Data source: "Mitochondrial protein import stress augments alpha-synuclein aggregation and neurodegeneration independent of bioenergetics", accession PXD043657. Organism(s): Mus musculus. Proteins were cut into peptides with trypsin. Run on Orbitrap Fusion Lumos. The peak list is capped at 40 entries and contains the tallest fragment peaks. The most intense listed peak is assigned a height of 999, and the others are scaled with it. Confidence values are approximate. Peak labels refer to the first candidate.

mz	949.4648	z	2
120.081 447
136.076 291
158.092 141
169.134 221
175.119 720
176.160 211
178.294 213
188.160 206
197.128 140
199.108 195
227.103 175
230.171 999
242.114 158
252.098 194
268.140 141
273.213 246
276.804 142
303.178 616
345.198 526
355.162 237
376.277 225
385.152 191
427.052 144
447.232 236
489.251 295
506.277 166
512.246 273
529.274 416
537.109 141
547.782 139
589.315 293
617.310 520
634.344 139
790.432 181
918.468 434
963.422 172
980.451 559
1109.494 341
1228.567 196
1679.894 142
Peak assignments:
175.119,y1
303.178,y2
529.274,y4
918.468,y7
345.198,b1
489.251,b3
617.310,b4
980.451,b7
1109.494,b8
158.092,y1-NH3
512.246,y4-NH3
963.422,b7-NH3
589.315,a4
199.108,internal PE-CO
227.103,internal PE
355.162,internal PEQ
120.081,imm. F
230.171,cleaved tag
Best hit: [TMT6plex]-DSGQFTDEFLPEQR
Estimated confidence: confident
Modified residues: a TMT 6/10/11-plex tag on the N-terminus | Calculated monoisotopic mass: 1896.9057 Da | Matched intensity: 64% | Backbone bonds with an ion: 8 of 13 | Order not fixed by the main ion series: S2-G3, F5-D7, F9-L10, P11-E12